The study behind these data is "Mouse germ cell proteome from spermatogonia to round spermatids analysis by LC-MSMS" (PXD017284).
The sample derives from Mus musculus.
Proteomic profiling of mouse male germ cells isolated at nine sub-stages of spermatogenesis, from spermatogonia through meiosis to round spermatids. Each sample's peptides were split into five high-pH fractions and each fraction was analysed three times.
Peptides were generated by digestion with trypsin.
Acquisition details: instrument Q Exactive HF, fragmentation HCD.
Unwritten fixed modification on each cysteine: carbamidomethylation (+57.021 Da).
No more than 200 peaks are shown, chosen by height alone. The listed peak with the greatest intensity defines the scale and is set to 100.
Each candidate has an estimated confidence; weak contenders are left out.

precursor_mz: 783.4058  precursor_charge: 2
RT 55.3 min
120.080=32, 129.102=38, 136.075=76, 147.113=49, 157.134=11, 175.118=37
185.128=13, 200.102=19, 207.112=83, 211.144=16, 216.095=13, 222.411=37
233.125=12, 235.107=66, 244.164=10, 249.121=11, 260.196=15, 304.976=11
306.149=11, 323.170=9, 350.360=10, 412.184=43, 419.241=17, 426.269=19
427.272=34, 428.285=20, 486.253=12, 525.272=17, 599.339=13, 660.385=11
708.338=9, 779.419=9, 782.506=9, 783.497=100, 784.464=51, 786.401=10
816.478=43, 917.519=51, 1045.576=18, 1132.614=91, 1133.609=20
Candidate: AYAQSQTGVQILMR, 0.99
PTMs: none | Chemical formula: C67H112N20O21S | Share of listed intensity explained: 46% | Cleavages seen: 8 of 13 | Protein match: Box C/D snoRNA protein 1 (Znhit6, Q3UFB2) | Position in protein: 384-397 | Organism: Mus musculus | Observed mass: 1564.797 Da | Stretches of unproven order: A1-Y2, A3-Q4, G8-V9, Q10-I11, L12-M13
Marked peaks: 175.118 is y1; 419.241 is y3; 660.385 is y5; 816.478 is y7; 917.519 is y8; 1045.576 is y9; 1132.614 is y10; 235.107 is b2; 207.112 is a2; 200.102 is internal AQ; 216.095 is internal QS; 136.075 is Imm-Y; 1133.609 is y10 isotope